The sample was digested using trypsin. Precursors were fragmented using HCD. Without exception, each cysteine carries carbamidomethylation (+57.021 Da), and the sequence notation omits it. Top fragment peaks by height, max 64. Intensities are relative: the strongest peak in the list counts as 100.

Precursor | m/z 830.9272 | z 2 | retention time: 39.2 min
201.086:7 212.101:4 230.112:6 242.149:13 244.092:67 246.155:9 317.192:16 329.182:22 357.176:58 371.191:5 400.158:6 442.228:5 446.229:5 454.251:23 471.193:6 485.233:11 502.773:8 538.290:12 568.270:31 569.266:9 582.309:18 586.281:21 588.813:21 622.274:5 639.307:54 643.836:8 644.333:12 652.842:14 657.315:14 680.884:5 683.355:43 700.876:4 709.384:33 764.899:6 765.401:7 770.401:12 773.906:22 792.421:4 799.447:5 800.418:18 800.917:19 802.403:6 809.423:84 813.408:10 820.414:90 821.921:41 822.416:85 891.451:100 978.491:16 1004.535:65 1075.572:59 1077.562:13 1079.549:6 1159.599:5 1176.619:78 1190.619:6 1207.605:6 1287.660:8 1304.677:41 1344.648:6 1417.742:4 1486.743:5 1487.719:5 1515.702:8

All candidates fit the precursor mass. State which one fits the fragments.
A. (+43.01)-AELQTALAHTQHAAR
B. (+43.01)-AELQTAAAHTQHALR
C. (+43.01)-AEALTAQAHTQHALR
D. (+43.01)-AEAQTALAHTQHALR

(+43.01)-AELQTALAHTQHAAR, choice A. Looking at matched b and y ions, we get 29 for A, 17 for B, 5 for C and 5 for D.

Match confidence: 99%
Ions assigned:
mz,ion
246.16,y2
317.19,y3
454.25,y4
582.31,y5
683.36,y6
820.41,y7
891.45,y8
446.23,y8++
1004.54,y9
502.77,y9++
1075.57,y10
538.29,y10++
1176.62,y11
588.81,y11++
1304.68,y12
652.84,y12++
709.38,y13++
773.91,y14++
244.09,b2
357.18,b3
485.23,b4
586.28,b5
657.32,b6
770.40,b7
978.49,b9
1079.55,b10
1207.61,b11
1344.65,b12
1486.74,b14
802.40,y7-H2O
1159.60,y11-NH3
1287.66,y12-NH3
643.84,y12-H2O++
644.33,y12-NH3++
700.88,y13-NH3++
764.90,y14-H2O++
568.27,b5-H2O
639.31,b6-H2O
329.18,a3
821.92,p-H2O++
822.42,p-NH3++
212.10,internal-QT-H2O
230.11,internal-QT
242.15,internal-LQ
371.19,internal-ELQ
765.40,y14-H2O++ M+1